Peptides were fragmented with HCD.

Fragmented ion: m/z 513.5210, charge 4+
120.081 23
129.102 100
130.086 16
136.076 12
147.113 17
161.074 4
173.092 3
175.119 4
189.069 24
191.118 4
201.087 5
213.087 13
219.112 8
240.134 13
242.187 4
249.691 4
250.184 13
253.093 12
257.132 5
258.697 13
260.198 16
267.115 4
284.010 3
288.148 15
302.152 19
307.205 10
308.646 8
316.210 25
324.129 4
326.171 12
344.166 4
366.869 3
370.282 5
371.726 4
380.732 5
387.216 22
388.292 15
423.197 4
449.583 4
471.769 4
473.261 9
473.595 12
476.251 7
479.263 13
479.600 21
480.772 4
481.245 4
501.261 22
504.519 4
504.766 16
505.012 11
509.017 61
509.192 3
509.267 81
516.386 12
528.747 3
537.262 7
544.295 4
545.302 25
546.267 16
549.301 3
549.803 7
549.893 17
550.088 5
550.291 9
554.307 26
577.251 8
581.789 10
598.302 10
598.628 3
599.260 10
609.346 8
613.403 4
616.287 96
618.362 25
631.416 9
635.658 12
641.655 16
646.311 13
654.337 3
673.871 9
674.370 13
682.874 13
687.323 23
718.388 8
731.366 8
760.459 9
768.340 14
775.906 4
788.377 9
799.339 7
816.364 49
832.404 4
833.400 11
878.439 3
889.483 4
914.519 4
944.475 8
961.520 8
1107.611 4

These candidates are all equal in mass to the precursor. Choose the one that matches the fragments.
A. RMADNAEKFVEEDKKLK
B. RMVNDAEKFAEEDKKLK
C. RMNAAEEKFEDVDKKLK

Result: B, RMVNDAEKFAEEDKKLK. Matched b and y ions: 16 for A, 33 for B and 11 for C.

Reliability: high
Interpreted peaks:
120.081	imm. F
129.102	y1-18
130.086	y1-17
147.113	y1
173.092	internal AE-28
191.118	internal FA-28
201.087	internal AE
219.112	internal FA
242.187	y2-18
250.184	y4-17(2+)
258.697	y4(2+)
260.198	y2
288.148	b2
307.205	y5-18(2+)
308.646	b5(2+)
316.210	y5(2+)
344.166	b6(2+)
370.282	y3-18
371.726	y6-18(2+)
380.732	y6(2+)
387.216	b3
388.292	y3
471.769	y8-18(2+)
476.251	internal AEKF
479.263	y12(3+)
479.600	y12(3+) 13C
480.772	y8(2+)
501.261	b4
509.017	precursor-18(4+)
509.267	precursor-17(4+)
516.386	y4
537.262	b9-18(2+)
545.302	y9-18(2+)
546.267	b9(2+)
554.307	y9(2+)
581.789	b10(2+)
599.260	b5-17
609.346	y10-18(2+)
613.403	y5-18
616.287	b5
618.362	y10(2+)
631.416	y5
635.658	b16(3+)
646.311	b11(2+)
673.871	y11-18(2+)
674.370	y11-17(2+)
682.874	y11(2+)
687.323	b6
718.388	y12(2+)
760.459	y6
768.340	b13(2+)
775.906	y13(2+)
788.377	a7
799.339	b7-17
816.364	b7
832.404	b14(2+)
889.483	y7
944.475	b8
1107.611	y9